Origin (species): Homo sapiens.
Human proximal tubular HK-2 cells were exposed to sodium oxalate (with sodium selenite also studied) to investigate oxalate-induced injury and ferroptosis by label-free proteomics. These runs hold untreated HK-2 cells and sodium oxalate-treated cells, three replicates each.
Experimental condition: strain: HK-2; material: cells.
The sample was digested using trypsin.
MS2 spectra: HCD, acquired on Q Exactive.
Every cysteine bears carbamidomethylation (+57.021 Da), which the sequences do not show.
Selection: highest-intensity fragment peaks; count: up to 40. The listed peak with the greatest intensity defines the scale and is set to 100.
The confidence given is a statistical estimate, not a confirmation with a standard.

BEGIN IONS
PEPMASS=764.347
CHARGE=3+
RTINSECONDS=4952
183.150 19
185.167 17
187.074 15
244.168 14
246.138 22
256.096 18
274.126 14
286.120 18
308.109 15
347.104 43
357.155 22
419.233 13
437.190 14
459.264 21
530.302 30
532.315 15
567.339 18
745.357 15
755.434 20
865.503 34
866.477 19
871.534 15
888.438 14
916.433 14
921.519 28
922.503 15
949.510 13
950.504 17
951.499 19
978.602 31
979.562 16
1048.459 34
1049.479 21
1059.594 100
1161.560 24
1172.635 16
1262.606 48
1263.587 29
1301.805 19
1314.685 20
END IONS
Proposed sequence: GECLYCFVTLCDGHTFSPK (90%)
PTMs: only the fixed ones
Chemical formula: C100H147N25O31S3
Calculated monoisotopic mass: 2289.9857 Da
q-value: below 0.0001
From protein: Acetyl-coenzyme A synthetase, cytoplasmic (ACSS2, Q9NR19)
Location: 608-626
Taxon: Homo sapiens
Neutral mass: 2290.019 Da
Order not fixed by the main ion series: G1-E2, Y5-V8, D12-S17, P18-K19
What each peak is: 244.168 y2, 888.438 y8, 1048.459 y9, 1161.560 y10, 1262.606 y11, 916.433 y15^2+, 187.074 b2, 347.104 b3